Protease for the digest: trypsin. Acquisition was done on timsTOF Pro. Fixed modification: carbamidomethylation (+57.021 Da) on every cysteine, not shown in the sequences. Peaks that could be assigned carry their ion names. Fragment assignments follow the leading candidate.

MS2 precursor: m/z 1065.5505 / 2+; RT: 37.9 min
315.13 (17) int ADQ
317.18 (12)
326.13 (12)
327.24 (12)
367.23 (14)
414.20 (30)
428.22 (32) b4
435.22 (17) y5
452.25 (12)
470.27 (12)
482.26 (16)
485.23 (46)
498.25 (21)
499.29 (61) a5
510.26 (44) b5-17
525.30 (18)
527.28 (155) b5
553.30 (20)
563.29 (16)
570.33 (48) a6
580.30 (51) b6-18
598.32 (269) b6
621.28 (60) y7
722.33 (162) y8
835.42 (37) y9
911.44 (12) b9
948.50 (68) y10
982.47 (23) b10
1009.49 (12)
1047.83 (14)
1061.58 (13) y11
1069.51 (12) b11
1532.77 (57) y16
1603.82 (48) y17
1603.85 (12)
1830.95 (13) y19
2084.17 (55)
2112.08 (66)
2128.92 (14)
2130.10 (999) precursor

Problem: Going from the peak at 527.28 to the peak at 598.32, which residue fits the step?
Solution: The interval measures 71.04 and matches alanine (A), residue mass 71.04.

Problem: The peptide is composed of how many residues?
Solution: 22 amino acid residues.

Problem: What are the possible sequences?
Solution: LADQVAPSEASILITGESGSGK 0.99

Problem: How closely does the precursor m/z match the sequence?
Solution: The m/z should be 1065.5499 in theory, so the error is +0.6 ppm.

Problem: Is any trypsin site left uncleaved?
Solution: None present.